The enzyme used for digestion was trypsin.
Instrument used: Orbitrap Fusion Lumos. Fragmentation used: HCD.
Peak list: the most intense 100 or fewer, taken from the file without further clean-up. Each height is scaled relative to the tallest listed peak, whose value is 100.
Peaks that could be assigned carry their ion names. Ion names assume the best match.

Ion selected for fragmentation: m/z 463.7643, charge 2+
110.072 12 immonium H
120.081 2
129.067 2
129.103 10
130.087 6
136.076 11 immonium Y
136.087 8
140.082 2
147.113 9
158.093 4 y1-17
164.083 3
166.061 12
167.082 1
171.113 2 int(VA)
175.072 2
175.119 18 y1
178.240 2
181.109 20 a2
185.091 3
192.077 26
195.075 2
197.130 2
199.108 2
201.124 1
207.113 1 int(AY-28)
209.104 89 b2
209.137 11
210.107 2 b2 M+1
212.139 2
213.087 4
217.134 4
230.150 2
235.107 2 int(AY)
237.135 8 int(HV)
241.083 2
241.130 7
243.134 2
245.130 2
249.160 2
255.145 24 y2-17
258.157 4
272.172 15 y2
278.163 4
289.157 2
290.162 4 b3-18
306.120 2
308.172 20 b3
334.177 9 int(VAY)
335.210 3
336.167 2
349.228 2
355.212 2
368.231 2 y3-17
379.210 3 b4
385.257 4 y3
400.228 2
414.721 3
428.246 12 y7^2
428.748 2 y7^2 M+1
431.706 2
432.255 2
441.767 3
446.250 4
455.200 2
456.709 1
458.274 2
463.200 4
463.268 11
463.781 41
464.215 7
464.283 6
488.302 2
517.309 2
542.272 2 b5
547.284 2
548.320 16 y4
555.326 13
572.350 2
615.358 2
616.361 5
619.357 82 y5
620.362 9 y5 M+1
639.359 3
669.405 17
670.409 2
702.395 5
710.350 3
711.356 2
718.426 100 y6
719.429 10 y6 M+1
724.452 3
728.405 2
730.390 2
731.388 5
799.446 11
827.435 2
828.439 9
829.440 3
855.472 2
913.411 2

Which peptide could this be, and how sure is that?
AHVAYIPR
Match confidence: very strong, 99%
Likely interfering peptide: TRPGLNLR, charge 2, m/z 463.78; its peaks: b2 258.157, b3 355.212, y5 572.350, b6 639.359, y6 669.405